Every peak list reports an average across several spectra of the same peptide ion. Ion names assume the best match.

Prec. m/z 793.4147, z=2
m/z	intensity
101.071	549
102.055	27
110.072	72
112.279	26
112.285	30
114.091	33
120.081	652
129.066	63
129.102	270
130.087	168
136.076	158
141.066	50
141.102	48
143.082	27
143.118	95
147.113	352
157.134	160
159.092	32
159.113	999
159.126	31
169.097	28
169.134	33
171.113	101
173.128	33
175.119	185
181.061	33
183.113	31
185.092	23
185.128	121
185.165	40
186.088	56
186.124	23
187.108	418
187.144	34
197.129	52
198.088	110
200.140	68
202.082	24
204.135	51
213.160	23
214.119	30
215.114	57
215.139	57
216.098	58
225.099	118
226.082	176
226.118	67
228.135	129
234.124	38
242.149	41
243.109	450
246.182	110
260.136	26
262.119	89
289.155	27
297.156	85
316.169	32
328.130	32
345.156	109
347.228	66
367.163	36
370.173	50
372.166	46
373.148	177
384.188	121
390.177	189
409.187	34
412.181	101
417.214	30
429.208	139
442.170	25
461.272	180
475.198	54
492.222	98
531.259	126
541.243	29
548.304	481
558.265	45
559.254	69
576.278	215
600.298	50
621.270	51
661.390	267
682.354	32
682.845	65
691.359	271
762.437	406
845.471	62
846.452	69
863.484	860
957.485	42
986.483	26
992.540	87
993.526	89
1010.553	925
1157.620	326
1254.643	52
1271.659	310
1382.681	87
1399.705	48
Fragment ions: 101.071 is imm Q, 120.081 is imm F, 129.102 is y1-H2O, 130.087 is y1-NH3, 147.113 is y1, 159.113 is a2, 169.097 is b2-H2O, 187.108 is b2, 187.144 is int TL-CO, 197.129 is int TL-H2O, 198.088 is int NT-H2O, 200.140 is int VQ-CO, 202.082 is int SN, 215.114 is int QN-CO, 215.139 is int TL, 216.098 is int NT, 228.135 is int VQ, 234.124 is int NF-CO, 243.109 is int QN, 246.182 is y2, 262.119 is int NF, 297.156 is b3-H2O, 347.228 is y3, 390.177 is int QNF, 409.187 is int NFF, 412.181 is b4-NH3, 429.208 is b4, 461.272 is y4, 548.304 is y5, 558.265 is b5-H2O, 559.254 is b5-NH3, 576.278 is b5, 661.390 is y6, 691.359 is y12-H2O++, 762.437 is y7, 845.471 is y8-H2O, 846.452 is y8-NH3, 863.484 is y8, 992.540 is y9-H2O, 993.526 is y9-NH3, 1010.553 is y9, 1157.620 is y10, 1254.643 is y11-NH3, 1271.659 is y11
Likeliest peptide: SVQNFFTTLSNTVK, 0.99
PTMs: none
Explained intensity: 74%
Cleavages seen: 12 of 13
From protein: Hemolysin E, chromosomal (hlyE, P77335)
Protein positions: 217-230
Protein's organism: Escherichia coli

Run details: Organism: Escherichia coli. Frag. method: HCD.